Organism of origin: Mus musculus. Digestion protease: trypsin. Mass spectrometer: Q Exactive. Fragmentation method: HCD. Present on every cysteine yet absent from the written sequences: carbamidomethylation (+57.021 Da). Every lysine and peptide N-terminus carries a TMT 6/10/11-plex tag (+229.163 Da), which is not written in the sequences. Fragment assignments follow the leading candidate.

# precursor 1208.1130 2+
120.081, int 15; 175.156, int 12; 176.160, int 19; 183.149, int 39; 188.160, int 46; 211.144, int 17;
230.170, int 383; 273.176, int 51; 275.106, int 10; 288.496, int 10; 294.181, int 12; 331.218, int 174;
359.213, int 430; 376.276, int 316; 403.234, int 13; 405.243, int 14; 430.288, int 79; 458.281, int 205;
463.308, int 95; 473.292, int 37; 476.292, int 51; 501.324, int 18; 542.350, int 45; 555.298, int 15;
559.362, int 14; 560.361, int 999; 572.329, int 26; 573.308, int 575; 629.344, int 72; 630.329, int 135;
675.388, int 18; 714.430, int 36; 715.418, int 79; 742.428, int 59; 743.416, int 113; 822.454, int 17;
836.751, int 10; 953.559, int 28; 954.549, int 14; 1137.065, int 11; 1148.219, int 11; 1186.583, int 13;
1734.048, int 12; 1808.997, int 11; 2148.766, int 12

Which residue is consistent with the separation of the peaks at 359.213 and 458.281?
The two peaks differ by 99.068; this matches valine (V), residue mass 99.068.

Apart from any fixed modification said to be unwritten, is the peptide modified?
Yes, as follows: deamidation on N3 and oxidation on M8.

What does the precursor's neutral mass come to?
Neutral mass: 2414.211 Da; formula: (m/z − 1.00728) × 2.

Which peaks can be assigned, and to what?
376.276 (y1), 463.308 (y2), 560.361 (y3), 675.388 (y4), 822.454 (y5), 359.213 (b1), 458.281 (b2), 573.308 (b3), 630.329 (b4), 743.416 (b5), 953.559 (b7), 542.350 (y3-H2O), 555.298 (b3-H2O), 331.218 (a1), 430.288 (a2), 715.418 (a5), 183.149 (LP-CO internal), 211.144 (LP internal), 120.081 (immonium F), 230.170 (tag ion)

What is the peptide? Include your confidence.
1. EVN(deam)GLPIM(ox)ESNYFDPSK | firm

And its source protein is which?
NADH dehydrogenase [ubiquinone] 1 beta subcomplex subunit 11, mitochondrial (Ndufb11, O09111), residues 128 to 144.